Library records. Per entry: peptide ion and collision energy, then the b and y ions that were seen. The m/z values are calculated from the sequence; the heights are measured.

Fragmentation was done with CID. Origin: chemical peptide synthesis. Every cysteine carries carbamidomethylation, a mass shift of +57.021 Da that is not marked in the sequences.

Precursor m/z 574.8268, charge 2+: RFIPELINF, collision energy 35
869.524 : 999 = b7
417.261 : 634 = b3
280.129 : 485 = y2
732.393 : 460 = y6
492.287 : 448 = b8^2
756.440 : 401 = b6
435.266 : 371 = b7^2
983.567 : 185 = b8
393.213 : 98 = y3
643.356 : 91 = b5
378.724 : 60 = b6^2
506.297 : 42 = y4
166.086 : 29 = y1
304.177 : 9 = b2
514.314 : 5 = b4
845.477 : 4 = y7
635.340 : 4 = y5
322.182 : 1 = b5^2
992.545 : 1 = y8
257.660 : 1 = b4^2

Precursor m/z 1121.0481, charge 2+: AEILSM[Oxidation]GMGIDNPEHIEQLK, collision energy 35
993.536 : 999 = y8
1107.579 : 925 = y9
1222.606 : 800 = y10
1392.712 : 724 = y12
1580.774 : 446 = y14
767.441 : 428 = y6
517.298 : 271 = y4
630.382 : 264 = y5
1019.490 : 211 = b10
907.924 : 210 = y16^2
1085.530 : 209 = y19^2
991.453 : 183 = b18^2
849.384 : 178 = b8
1724.798 : 174 = b16
1814.841 : 157 = y16
1248.560 : 150 = b12
1523.752 : 144 = y13
1335.690 : 136 = y11
1047.995 : 134 = b19^2
1134.517 : 128 = b11
1611.714 : 123 = b15
864.408 : 123 = y15^2
1853.841 : 110 = b17
906.406 : 93 = b9
1727.809 : 85 = y15
661.323 : 83 = b6
718.344 : 80 = b7
927.424 : 79 = b17^2
388.255 : 72 = y3
862.903 : 65 = b16^2
1474.655 : 57 = b14
896.484 : 49 = y7
790.891 : 45 = y14^2
806.361 : 44 = b15^2
427.255 : 37 = b4
1981.899 : 31 = b18
514.287 : 29 = b5
1345.613 : 20 = b13
668.349 : 17 = y11^2
1927.925 : 14 = y17
762.380 : 12 = y13^2
314.171 : 5 = b3

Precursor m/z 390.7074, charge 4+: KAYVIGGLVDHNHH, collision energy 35
493.234 : 999 = y9^2
462.271 : 952 = b4
464.723 : 210 = y8^2
379.670 : 142 = y6^2
575.355 : 133 = b5
549.776 : 64 = y10^2
156.077 : 46 = y1
363.203 : 38 = b3
345.203 : 24 = b7^2
508.792 : 19 = b10^2
401.745 : 19 = b8^2
632.377 : 16 = b6
689.398 : 15 = b7
451.279 : 10 = b9^2
272.622 : 10 = y4^2
577.322 : 10 = b11^2
544.237 : 9 = y4
477.909 : 7 = y13^3
253.449 : 7 = y6^3
310.151 : 6 = y8^3
407.179 : 5 = y3
231.639 : 5 = b4^2
423.231 : 5 = b12^3
293.136 : 5 = y2
200.139 : 4 = b2
136.398 : 4 = y3^3
399.876 : 4 = y11^3
634.343 : 4 = b12^2
454.230 : 4 = y12^3
659.264 : 3 = y5
220.426 : 2 = y5^3
599.310 : 2 = y11^2
802.482 : 1 = b8
147.071 : 1 = y2^2
182.084 : 1 = y4^3
182.105 : 1 = b3^2
204.093 : 1 = y3^2
716.360 : 1 = y13^2
758.333 : 1 = y6
901.551 : 1 = b9
871.417 : 1 = y7
928.438 : 1 = y8

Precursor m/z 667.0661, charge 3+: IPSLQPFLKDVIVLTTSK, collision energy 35
648.393 : 999 = y6
943.554 : 245 = y17^2
895.027 : 211 = y16^2
761.477 : 117 = y7
896.524 : 112 = b8
619.861 : 74 = b11^2
730.940 : 72 = y13^2
975.572 : 65 = y9
851.511 : 65 = y15^2
539.319 : 58 = b5
570.327 : 50 = b10^2
783.440 : 48 = b7
549.324 : 45 = y5
860.545 : 43 = y8
636.372 : 38 = b6
552.337 : 31 = y10^2
436.240 : 27 = y4
794.969 : 27 = y14^2
725.937 : 25 = b13^2
782.479 : 20 = b14^2
927.043 : 19 = b17^2
1024.619 : 15 = b9
682.413 : 12 = y12^2
411.260 : 10 = b4
676.403 : 10 = b12^2
1103.667 : 8 = y10
335.193 : 8 = y3
883.527 : 8 = b16^2
488.290 : 8 = y9^2
298.176 : 7 = b3
211.144 : 7 = b2
381.242 : 7 = y7^2
1139.646 : 5 = b10
1238.714 : 4 = b11
1351.798 : 3 = b12
234.145 : 3 = y2
1460.872 : 3 = y13
1216.751 : 2 = y11
275.166 : 1 = y5^2
1450.867 : 1 = b13
1363.820 : 1 = y12
1588.931 : 1 = y14

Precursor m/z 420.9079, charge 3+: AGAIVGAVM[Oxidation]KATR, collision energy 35
474.768 : 999 = y9^2
475.299 : 999 = y4
531.310 : 160 = y10^2
425.234 : 116 = y8^2
313.187 : 101 = b4
566.829 : 92 = y11^2
412.255 : 71 = b5
200.103 : 54 = b3
595.340 : 51 = y12^2
396.723 : 30 = y7^2
361.205 : 18 = y6^2
347.204 : 16 = y3
311.671 : 9 = y5^2
129.066 : 9 = b2
469.277 : 9 = b6
622.334 : 8 = y5
175.119 : 7 = y1
276.167 : 7 = y2
493.279 : 5 = b11^2
540.314 : 5 = b7
457.760 : 5 = b10^2
238.153 : 2 = y4^2
639.382 : 2 = b8
721.403 : 2 = y6
786.418 : 1 = b9
174.106 : 1 = y3^2
849.461 : 1 = y8

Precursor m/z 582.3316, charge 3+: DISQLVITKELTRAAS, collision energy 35
758.938 : 999 = y14^2
564.319 : 331 = b10^2
820.473 : 132 = b15^2
545.317 : 94 = y10^2
229.118 : 59 = b2
505.273 : 50 = y5
557.293 : 49 = b5
715.422 : 45 = y13^2
594.851 : 42 = y11^2
656.361 : 38 = b6
651.393 : 38 = y12^2
769.445 : 36 = b7
618.357 : 35 = y6
747.400 : 34 = y7
620.861 : 33 = b11^2
488.775 : 20 = y9^2
499.798 : 19 = b9^2
671.385 : 17 = b12^2
784.954 : 17 = b14^2
438.251 : 15 = y8^2
316.150 : 13 = b3
1127.631 : 12 = b10
444.209 : 10 = b4
404.225 : 9 = y4
870.493 : 7 = b8
253.140 : 5 = y5^2
875.495 : 5 = y8
309.682 : 4 = y6^2
815.480 : 4 = y15^2
248.124 : 4 = y3
374.203 : 3 = y7^2
998.588 : 3 = b9
177.087 : 2 = y2
1240.715 : 1 = b11
976.542 : 1 = y9
1341.762 : 1 = b12
1089.626 : 1 = y10

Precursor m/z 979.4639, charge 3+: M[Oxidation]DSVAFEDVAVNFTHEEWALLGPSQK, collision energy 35
1135.558 : 999 = y20^2
1294.145 : 971 = y23^2
1294.562 : 971 = b12
1337.661 : 649 = y24^2
1071.037 : 512 = y19^2
1211.057 : 306 = b21^2
516.278 : 289 = y5
1013.523 : 211 = y18^2
878.936 : 193 = y15^2
1395.639 : 144 = b25^2
629.327 : 129 = y11^2
629.362 : 129 = y6
459.256 : 122 = y4
928.471 : 121 = y16^2
813.483 : 104 = y8
520.207 : 100 = b5
742.446 : 97 = y7
1097.973 : 84 = b19^2
999.562 : 77 = y9
1394.706 : 65 = y12
1395.174 : 65 = y25^2
1180.519 : 63 = b11
1128.605 : 61 = y10
350.102 : 56 = b3
449.170 : 54 = b4
1062.454 : 50 = b18^2
821.915 : 49 = y14^2
1257.647 : 48 = y11
911.345 : 48 = b8
667.276 : 47 = b6
1081.451 : 45 = b10
796.318 : 39 = b7
1495.754 : 31 = y13
1010.414 : 30 = b9
748.381 : 27 = y13^2
1756.865 : 25 = y15
904.893 : 21 = b16^2
697.857 : 19 = y12^2
1642.822 : 16 = y14
1331.610 : 15 = b24^2
1441.630 : 15 = b13
500.285 : 14 = y9^2
840.372 : 12 = b15^2
969.415 : 12 = b17^2
1288.094 : 11 = b23^2
362.203 : 9 = y3
1542.678 : 7 = b14
1855.934 : 6 = y16
1926.971 : 5 = y17
315.184 : 5 = y6^2
1937.822 : 5 = b17
1808.780 : 2 = b16
564.806 : 2 = y10^2
407.245 : 1 = y8^2
275.171 : 1 = y2

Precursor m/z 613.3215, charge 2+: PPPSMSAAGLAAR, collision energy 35
564.795 : 999 = y12^2
1031.530 : 201 = y11
516.269 : 163 = y11^2
716.405 : 59 = y8
847.445 : 39 = y9
934.477 : 36 = y10
558.336 : 36 = y6
629.373 : 30 = y7
487.299 : 29 = y5
1128.583 : 18 = y12
195.113 : 10 = b2
510.238 : 9 = b5
317.193 : 8 = y3
430.277 : 7 = y4
739.344 : 6 = b8
1051.524 : 5 = b12
980.487 : 4 = b11
597.270 : 4 = b6
909.450 : 4 = b10
668.307 : 3 = b7
379.198 : 3 = b4
246.156 : 3 = y2
796.366 : 3 = b9
175.119 : 2 = y1
424.226 : 1 = y9^2
292.166 : 1 = b3
315.190 : 1 = y7^2

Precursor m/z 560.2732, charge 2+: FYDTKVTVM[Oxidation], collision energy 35
809.407 : 999 = y7
954.493 : 309 = b8
311.139 : 247 = b2
166.053 : 186 = y1
694.380 : 168 = y6
855.425 : 154 = b7
426.166 : 116 = b3
265.122 : 100 = y2
527.214 : 97 = b4
754.377 : 92 = b6
593.333 : 76 = y5
465.238 : 71 = y4
477.750 : 63 = b8^2
655.309 : 63 = b5
366.169 : 49 = y3
972.471 : 47 = y8
486.739 : 28 = y8^2
428.216 : 21 = b7^2
297.170 : 7 = y5^2
405.207 : 6 = y7^2
328.158 : 6 = b5^2